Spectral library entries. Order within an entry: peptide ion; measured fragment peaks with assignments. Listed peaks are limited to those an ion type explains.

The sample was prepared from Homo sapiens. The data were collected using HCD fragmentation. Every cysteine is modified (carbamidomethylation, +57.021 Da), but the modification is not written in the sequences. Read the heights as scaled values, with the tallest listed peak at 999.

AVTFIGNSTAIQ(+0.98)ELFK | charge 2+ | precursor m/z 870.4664
143.118 218 a2
147.113 80 y1
171.113 171 b2
221.128 203 internal-TF-CO
249.123 223 internal-TF
254.149 300 b3-H2O
272.160 266 b3
294.181 103 y2
391.234 104 a4
401.218 347 b4-H2O
419.228 165 b4
536.310 104 y4
665.348 172 y5
778.430 126 y6
849.472 129 y7
950.522 156 y8
1037.551 184 y9
1151.594 196 y10
1191.590 138 y11-NH3
1208.615 999 y11
1321.700 330 y12
1468.760 93 y13
Chance of being right: 99%

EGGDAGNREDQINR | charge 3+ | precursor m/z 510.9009
112.088 85 immonium R-NH3
169.061 163 b2-H2O
175.119 535 y1
289.161 83 y2
341.110 365 b4-H2O
402.246 124 y3
522.762 144 y8 2+
530.304 144 y4
542.761 114 y9-NH3 2+
551.274 999 y9 2+
578.279 129 y10-NH3 2+
586.792 667 y10 2+
644.307 177 y11 2+
672.817 134 y12 2+
701.324 172 y13 2+
Chance of being right: 99%

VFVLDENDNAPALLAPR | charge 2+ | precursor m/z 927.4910
175.119 44 y1
219.149 90 a2
247.144 410 b2
272.172 637 y2
328.187 39 internal-VLD
343.208 999 y3
346.213 406 b3
456.293 262 y4
459.298 97 b4
569.376 114 y5
574.327 90 b5
737.466 966 y7
754.891 154 y14 2+
795.906 39 y15-NH3 2+
804.421 118 y15 2+
808.506 192 y8
918.486 92 prec-H2O 2+
918.979 138 prec-NH3 2+
922.546 105 y9
932.437 53 b8
1037.573 120 y10
1046.487 48 b9
1100.487 162 b10-NH3
1117.520 312 b10
1151.619 255 y11
1280.667 172 y12
1395.685 361 y13
1398.697 54 b13
1494.752 40 b14-NH3
1511.780 136 b14
1582.812 46 b15
Chance of being right: 99%

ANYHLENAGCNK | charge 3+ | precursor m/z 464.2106
129.102 900 y1-H2O
130.086 225 y1-NH3
136.076 227 immonium Y
147.113 256 y1
169.061 219 b2-NH3
186.087 276 b2
218.059 149 internal-GC
223.155 147 internal-HL-CO
244.129 189 y2-NH3
251.150 194 internal-HL
261.156 486 y2
273.135 175 internal-YH-CO
301.130 511 internal-YH
414.213 166 internal-YHL
415.172 223 internal-NYH
421.186 324 y3
458.214 158 a4
469.183 181 b4-NH3
478.207 999 y4
486.209 178 b4
521.740 288 y9 2+
549.245 341 y5
599.294 149 b5
663.287 274 y6
728.336 200 b6
775.303 164 y7-NH3
792.330 258 y7
888.387 195 y8-NH3
905.415 377 y8
Chance of being right: 99%